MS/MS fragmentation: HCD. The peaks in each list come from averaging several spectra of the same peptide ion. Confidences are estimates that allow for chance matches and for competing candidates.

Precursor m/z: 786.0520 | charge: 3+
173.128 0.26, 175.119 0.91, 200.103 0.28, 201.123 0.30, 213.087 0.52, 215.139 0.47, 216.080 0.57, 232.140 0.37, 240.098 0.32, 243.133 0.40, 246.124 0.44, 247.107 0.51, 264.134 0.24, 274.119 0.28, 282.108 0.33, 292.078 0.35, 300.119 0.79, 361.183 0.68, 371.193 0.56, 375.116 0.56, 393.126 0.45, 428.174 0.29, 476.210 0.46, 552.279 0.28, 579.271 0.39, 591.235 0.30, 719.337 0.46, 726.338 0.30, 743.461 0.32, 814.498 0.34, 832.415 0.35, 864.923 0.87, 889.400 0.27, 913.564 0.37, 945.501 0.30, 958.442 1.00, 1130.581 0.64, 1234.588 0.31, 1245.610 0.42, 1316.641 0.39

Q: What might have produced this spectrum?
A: LEQAWPDSLADGQLIKDDEGR 99%

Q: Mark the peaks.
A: 173.13 internal SL-CO; 175.12 y1; 200.10 internal QA; 201.12 internal SL; 213.09 internal PD; 215.14 a2; 232.14 y2; 243.13 b2; 282.11 internal PDS-H2O; 300.12 internal PDS; 361.18 y3; 371.19 b3; 476.21 y4; 591.24 y5; 719.34 y6; 832.42 y7; 864.92 y16++; 945.50 y8; 1130.58 y10; 1245.61 y11; 1316.64 y12

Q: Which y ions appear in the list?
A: y1, y2, y3, y4, y5, y6, y7, y8, y10, y11, y12 and y16.

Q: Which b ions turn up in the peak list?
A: b2 and b3.